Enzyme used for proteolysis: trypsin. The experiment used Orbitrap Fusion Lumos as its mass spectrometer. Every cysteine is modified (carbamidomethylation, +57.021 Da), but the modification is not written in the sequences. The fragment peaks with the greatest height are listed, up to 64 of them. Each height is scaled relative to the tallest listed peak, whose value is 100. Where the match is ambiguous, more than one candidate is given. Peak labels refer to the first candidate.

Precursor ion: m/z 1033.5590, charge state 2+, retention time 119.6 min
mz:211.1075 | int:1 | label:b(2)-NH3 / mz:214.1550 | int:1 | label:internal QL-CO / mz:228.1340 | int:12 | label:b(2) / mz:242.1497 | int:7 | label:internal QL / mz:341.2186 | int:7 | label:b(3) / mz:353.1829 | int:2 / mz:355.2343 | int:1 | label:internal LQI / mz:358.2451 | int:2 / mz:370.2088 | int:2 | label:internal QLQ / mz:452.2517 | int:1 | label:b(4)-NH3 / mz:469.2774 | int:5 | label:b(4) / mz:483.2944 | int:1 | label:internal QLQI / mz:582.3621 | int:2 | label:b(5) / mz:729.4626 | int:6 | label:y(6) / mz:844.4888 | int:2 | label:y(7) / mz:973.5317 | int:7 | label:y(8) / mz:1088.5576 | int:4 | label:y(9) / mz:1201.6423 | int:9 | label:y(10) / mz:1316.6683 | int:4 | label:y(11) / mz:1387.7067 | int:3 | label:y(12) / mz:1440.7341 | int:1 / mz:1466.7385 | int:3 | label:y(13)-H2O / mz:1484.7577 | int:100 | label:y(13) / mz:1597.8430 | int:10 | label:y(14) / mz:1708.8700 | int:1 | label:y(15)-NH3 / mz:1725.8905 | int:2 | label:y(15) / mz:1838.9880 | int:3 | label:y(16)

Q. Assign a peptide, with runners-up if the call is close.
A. VQLQIPADLDEDVQLTLR (near certain)